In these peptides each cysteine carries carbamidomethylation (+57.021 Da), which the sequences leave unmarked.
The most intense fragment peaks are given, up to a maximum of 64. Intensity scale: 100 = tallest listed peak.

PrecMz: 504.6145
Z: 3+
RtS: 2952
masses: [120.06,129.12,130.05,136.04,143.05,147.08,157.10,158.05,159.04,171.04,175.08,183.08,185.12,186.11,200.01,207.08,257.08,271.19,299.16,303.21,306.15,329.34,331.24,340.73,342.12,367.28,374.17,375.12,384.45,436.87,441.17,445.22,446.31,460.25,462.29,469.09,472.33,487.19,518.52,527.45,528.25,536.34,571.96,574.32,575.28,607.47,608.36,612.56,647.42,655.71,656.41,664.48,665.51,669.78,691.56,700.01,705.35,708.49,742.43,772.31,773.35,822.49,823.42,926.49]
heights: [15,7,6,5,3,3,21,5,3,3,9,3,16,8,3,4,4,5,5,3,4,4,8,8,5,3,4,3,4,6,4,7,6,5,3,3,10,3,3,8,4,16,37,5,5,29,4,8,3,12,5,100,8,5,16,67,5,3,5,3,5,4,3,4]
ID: LANAAQALGLEERR
Confidence: very high
Modifications: none
Precursor error: +0.1 ppm
Share of listed intensity explained: 58%
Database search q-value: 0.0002
Precursor neutral mass: 1510.822 Da
Peak identities:
175.08: y1
331.24: y2
460.25: y3
436.87: y7++
472.33: y8++
536.34: y9++
571.96: y10++
607.47: y11++
664.48: y12++
700.01: y13++
185.12: b2
299.16: b3
441.17: b5
462.29: b10++
271.19: a3
157.10: a2 or y1-H2O

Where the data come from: The study covers Rhizobium sp. Leaf68 and Sphingomonas sp. Leaf257. Digestion protease: trypsin. Mass spectrometer Orbitrap Fusion, fragmentation HCD. Fragments were measured at unit resolution, so match them within 0.5 m/z.